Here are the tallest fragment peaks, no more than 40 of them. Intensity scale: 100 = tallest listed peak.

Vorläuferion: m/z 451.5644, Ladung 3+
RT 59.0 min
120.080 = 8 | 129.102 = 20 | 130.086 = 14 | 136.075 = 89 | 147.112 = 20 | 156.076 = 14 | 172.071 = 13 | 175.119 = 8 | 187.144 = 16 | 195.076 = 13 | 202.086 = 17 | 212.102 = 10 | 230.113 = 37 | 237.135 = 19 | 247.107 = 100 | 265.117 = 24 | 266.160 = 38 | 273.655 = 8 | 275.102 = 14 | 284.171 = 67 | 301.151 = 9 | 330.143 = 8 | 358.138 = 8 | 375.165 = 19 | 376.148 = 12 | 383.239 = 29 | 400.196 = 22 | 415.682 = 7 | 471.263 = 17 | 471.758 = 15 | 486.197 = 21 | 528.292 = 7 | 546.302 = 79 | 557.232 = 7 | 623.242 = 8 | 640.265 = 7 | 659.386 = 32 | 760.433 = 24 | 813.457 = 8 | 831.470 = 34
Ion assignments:
  147.11 y1
  284.17 y2
  383.24 y3
  546.30 y4
  273.66 y4++
  659.39 y5
  760.43 y6
  831.47 y7
  129.10 y1-H2O
  130.09 y1-NH3
  266.16 y2-H2O
  528.29 y4-H2O
  813.46 y7-H2O
  471.26 y8-H2O++
  471.76 y8-NH3++
  275.10 b2-H2O
  376.15 b3-H2O
  265.12 a2
  212.10 int(TQ-H2O)
  230.11 int(TQ)
  237.14 int(VH)
  301.15 int(TQA)
  400.20 int(YVH)
  136.08 imm(Y)
Ranked matches:
1. EYTQATIYVHK (0.99)
Modifications: none
Calculated mass: 1351.6772 Da
Protein match: Ubiquitin carboxyl-terminal hydrolase 48 (USP48, Q86UV5)
Organism: Homo sapiens

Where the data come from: Sample species: Homo sapiens. Sample conditions: run type: fraction series; strain: HEK293; material: cells; dose: 250 µg peptide; fraction: 06. The proteins had been digested by trypsin. Fragmentation was carried out by HCD.